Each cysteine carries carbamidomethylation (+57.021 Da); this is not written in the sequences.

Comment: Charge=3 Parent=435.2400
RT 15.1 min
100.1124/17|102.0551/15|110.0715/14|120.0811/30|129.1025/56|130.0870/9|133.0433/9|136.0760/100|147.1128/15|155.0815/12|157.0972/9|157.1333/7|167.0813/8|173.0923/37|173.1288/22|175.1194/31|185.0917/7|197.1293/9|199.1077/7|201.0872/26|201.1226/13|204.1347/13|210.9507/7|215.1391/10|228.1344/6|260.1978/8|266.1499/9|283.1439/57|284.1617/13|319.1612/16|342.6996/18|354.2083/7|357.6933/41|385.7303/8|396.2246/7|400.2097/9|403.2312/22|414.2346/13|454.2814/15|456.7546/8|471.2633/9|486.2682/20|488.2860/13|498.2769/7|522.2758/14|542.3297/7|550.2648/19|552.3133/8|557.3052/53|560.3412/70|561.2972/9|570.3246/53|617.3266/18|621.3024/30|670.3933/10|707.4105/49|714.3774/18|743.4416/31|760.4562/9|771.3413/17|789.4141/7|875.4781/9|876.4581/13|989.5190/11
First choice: TGKPSVIAM[Oxidation]VER 0.90
PTMs: oxidation on M9
Matched intensity: 21%
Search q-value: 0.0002
Protein's organism: Vibrio cholerae
Measured neutral mass: 1302.698 Da
Interpreted peaks:
m/z 557.3052: y5-CH4SO
m/z 570.3246: b6
m/z 175.1194: y1
m/z 621.3024: y5
m/z 403.2312: y3
m/z 486.2682: y4-CH4SO
m/z 550.2648: y4
m/z 102.0551: immonium E
m/z 670.3933: y6-CH4SO
m/z 552.3133: b6-H2O
m/z 542.3297: a6

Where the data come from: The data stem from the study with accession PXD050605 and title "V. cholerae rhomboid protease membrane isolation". Sampled organism(s): Vibrio cholerae O1 biovar El Tor str. N16961. Sample details: strain: N16961; material: membrane fraction; fraction: gel band 10. Protease for the digest: trypsin. Spectra from Orbitrap Fusion Lumos.